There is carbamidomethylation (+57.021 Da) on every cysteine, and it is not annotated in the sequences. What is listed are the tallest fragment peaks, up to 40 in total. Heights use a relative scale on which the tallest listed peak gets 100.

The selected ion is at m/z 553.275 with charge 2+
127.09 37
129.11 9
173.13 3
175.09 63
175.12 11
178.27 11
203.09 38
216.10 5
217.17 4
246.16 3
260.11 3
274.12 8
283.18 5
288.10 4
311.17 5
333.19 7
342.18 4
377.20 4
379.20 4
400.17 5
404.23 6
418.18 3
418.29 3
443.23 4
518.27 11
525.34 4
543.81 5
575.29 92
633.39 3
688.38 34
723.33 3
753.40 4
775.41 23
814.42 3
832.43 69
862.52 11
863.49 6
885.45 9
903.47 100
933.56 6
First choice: AMAGSIGNASAR
Assignment confidence: firm
Modifications: none | Molecular formula: C43H76N16O16S | Monoisotopic mass: 1104.5346 Da | Matched intensity: 79% | Bond coverage: 10 of 11 | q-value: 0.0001 | Source protein: Probable septum site-determining protein MinC (minC, Q2JZU2)
Peak identities:
175.12: y1
246.16: y2
333.19: y3
404.23: y4
518.27: y5
575.29: y6
688.38: y7
775.41: y8
832.43: y9
903.47: y10
203.09: b2
274.12: b3
418.18: b5
379.20: y8-H2O²⁺
814.42: y9-H2O
885.45: y10-H2O
443.23: y10-H2O²⁺
400.17: b5-H2O
175.09: a2
216.10: internal AGS
260.11: internal MAG

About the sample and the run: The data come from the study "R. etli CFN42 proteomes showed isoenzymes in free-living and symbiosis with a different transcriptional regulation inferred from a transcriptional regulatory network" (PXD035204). Species: Rhizobium etli CFN 42. The sample: strain: CFN42; material: free-living cells; setting: free-living culture; time: 6 h growth; medium: minimal medium with ammonium chloride and succinate. Proteins were proteolysed with trypsin. Instrument and fragmentation method: LTQ, HCD.